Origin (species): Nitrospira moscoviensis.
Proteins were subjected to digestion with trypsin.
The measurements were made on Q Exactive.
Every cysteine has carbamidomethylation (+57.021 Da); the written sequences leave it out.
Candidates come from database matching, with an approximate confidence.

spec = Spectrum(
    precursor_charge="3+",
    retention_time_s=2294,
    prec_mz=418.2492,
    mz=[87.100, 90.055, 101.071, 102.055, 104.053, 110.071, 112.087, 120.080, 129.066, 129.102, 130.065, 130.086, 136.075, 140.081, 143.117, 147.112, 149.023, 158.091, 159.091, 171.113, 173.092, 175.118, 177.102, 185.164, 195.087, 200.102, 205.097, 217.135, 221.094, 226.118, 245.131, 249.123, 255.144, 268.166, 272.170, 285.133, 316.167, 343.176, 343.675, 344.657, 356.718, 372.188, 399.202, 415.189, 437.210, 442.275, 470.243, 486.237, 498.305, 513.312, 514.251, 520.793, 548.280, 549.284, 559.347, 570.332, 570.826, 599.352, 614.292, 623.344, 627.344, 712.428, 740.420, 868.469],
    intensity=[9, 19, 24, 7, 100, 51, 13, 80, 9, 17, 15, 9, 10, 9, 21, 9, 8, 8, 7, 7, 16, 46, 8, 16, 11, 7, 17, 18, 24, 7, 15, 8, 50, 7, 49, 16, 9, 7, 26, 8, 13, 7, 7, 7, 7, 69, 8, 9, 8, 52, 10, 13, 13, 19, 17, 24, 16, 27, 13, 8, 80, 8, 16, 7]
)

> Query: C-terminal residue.
Arginine [R].

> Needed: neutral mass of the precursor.
1251.726 Da = 3 × (m/z − 1.00728).

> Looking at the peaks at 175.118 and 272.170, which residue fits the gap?
Subtraction gives 97.052, which matches the residue mass of proline (P) (97.053).

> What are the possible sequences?
IVREEIAGIPR (99%)

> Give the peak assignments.
627.344 → b(5)
442.275 → y(4)
513.312 → y(5)
255.144 → y(2)-NH3
272.170 → y(2)
175.118 → y(1)
599.352 → a(5)
570.332 → y(10)^2+
185.164 → a(2)
740.420 → b(6)
520.793 → y(9)^2+
112.087 → R-NH3 immonium
158.091 → y(1)-NH3
498.305 → b(4)
712.428 → a(6)
102.055 → E immonium
415.189 → int REE
268.166 → int GIP

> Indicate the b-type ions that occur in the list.
b4, b5 and b6.